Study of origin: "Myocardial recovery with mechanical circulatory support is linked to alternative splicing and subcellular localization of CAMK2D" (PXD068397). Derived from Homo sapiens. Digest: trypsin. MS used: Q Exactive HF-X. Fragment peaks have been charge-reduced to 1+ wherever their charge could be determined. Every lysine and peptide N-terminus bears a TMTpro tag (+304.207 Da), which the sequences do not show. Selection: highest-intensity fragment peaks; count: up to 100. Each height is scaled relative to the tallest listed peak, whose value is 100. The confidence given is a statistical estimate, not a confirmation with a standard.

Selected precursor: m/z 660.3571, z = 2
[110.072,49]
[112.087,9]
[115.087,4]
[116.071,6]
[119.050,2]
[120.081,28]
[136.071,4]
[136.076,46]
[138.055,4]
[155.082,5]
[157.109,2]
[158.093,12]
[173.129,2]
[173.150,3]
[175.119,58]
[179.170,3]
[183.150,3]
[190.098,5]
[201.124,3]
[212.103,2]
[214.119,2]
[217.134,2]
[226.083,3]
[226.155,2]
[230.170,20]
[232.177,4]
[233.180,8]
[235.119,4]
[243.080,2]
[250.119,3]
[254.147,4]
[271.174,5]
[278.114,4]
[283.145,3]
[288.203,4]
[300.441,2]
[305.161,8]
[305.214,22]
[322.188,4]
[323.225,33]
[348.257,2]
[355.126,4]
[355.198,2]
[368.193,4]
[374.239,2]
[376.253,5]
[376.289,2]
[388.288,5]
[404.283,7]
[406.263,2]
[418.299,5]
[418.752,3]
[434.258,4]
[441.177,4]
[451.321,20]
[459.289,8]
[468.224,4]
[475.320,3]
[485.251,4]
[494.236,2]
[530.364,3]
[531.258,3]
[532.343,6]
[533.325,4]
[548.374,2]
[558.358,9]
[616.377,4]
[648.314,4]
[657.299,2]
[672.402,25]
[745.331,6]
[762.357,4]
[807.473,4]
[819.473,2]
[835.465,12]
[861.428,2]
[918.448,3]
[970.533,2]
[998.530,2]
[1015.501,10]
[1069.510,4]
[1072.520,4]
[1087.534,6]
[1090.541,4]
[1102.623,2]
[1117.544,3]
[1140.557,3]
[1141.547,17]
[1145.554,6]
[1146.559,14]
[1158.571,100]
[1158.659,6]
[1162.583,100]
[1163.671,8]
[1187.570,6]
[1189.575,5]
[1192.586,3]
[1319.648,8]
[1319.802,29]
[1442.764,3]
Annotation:
* 175.119 = y1+ +R
* 322.188 = y2+ +F
* 485.251 = y3+ +Y
* 648.314 = y4+ +Y
* 762.357 = y5+ +N
* 861.428 = y6+ +V
* 918.448 = y7+ +G
* 459.289 = b2+ +PG
* 558.358 = b3+ +V
* 672.402 = b4+ +N
* 835.465 = b5+ +Y
* 998.530 = b6+ +Y
* 157.109 = y1-H2O+
* 158.093 = y1-NH3+
* 305.161 = y2-NH3+
* 468.224 = y3-NH3+
* 745.331 = y5-NH3+
* 530.364 = a3+
* 807.473 = a5+
* 970.533 = a6+
* 441.177 = NYY internal
* 112.087 = Imm-R-NH3
* 120.081 = Imm-F
* 136.076 = Imm-Y
* 305.214 = whole tag
Ranked matches:
  PGVNYYFR - very strong, 99%
Molecular formula: C57[13C]7H91N13[15N]2O15
Matched intensity: 31%
Cleavages seen: 7 of 7
Protein: Titin (TTN, Q8WZ42)
Location: 28161-28168
Taxon: Homo sapiens
Order not fixed by the main ion series: none